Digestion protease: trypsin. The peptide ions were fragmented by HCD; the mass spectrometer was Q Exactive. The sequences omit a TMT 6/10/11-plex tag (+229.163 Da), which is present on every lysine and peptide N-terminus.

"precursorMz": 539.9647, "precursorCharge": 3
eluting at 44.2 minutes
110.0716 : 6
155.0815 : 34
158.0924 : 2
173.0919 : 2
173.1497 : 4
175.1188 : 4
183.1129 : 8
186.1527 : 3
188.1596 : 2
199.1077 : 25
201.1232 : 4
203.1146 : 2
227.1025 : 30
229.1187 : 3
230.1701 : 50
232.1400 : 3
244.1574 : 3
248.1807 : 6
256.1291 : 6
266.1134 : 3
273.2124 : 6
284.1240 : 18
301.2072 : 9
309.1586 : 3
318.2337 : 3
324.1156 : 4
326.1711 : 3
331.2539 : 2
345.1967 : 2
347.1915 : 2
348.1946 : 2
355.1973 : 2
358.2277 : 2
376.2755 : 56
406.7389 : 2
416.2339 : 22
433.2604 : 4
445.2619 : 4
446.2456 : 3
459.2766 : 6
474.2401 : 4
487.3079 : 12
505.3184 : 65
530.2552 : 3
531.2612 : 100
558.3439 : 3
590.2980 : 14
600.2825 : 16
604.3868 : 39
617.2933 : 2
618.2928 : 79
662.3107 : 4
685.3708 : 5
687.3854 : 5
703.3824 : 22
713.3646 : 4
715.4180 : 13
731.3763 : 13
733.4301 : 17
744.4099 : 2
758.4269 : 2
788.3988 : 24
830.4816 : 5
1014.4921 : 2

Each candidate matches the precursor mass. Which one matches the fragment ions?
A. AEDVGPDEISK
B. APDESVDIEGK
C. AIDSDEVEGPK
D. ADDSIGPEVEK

Answer: D
Count the b and y ions that match: 2 for A, 3 for B, 3 for C and 12 for D.

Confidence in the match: secure
Interpreted peaks:
m/z 155.0815: GP internal
m/z 183.1129: SI-H2O internal
m/z 199.1077: PE-CO internal
m/z 201.1232: SI internal
m/z 227.1025: PE internal
m/z 229.1187: EV internal
m/z 230.1701: intact tag
m/z 244.1574: y(2)-H2O²⁺
m/z 266.1134: GPE-H2O internal
m/z 273.2124: a(1)
m/z 284.1240: GPE internal
m/z 301.2072: b(1)
m/z 326.1711: PEV internal
m/z 355.1973: SIGP internal
m/z 376.2755: y(1)
m/z 406.7389: y(5)-H2O²⁺
m/z 416.2339: b(2)
m/z 487.3079: y(2)-H2O
m/z 505.3184: y(2)
m/z 531.2612: b(3)
m/z 590.2980: a(4)
m/z 600.2825: b(4)-H2O
m/z 604.3868: y(3)
m/z 618.2928: b(4)
m/z 703.3824: a(5)
m/z 713.3646: b(5)-H2O
m/z 715.4180: y(4)-H2O
m/z 731.3763: b(5)
m/z 733.4301: y(4)
m/z 788.3988: b(6)
m/z 830.4816: y(5)
m/z 1014.4921: b(8)